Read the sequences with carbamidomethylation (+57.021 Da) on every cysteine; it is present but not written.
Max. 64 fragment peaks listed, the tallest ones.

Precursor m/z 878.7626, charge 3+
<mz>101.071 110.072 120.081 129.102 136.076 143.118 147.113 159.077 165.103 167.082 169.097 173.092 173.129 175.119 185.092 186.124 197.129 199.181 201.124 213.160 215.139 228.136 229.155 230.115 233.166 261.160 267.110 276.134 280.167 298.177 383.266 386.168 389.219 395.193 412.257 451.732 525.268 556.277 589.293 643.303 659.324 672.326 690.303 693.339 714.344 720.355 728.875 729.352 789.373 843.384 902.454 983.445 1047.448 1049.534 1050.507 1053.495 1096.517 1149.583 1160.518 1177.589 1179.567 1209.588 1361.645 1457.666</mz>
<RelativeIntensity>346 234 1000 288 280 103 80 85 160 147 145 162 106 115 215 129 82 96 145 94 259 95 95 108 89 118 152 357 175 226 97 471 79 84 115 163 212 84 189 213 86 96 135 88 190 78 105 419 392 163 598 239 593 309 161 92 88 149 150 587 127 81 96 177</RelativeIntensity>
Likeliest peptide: FRCPEVLFQPSLIGM(ox)EASGIHET - 99%
Chemical formula: C116H180N30O36S2
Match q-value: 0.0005
Measured neutral mass: 2633.266 Da
Peak identities:
386.17 y3
556.28 y5
643.30 y6
714.34 y7
843.38 y8
1047.45 y10
1160.52 y11
1457.67 y14
729.35 y14 2+
690.30 b5
789.37 b6
395.19 b6 2+
902.45 b7
451.73 b7 2+
1049.53 b8
525.27 b8 2+
1177.59 b9
589.29 b9 2+
1361.65 b11
983.45 y10-CH4SO
720.36 y14-H2O 2+
672.33 b11-H2O 2+
728.88 b12-H2O 2+
1149.58 a9
159.08 int. AS
167.08 int. PS-H2O
173.13 int. SL-CO
185.09 int. PS
201.12 int. SL
213.16 int. VL
233.17 int. LF-CO
261.16 int. LF
267.11 int. HE
276.13 int. FQ
280.17 int. PSL-H2O
298.18 int. PSL
389.22 int. LFQ
101.07 imm(Q)
110.07 imm(H)
120.08 imm(F)

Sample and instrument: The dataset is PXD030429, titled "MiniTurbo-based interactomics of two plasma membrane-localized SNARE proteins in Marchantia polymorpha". The sample derives from Marchantia polymorpha. Digestion was done with trypsin. The instrument in this experiment was Q Exactive; ions were fragmented by HCD.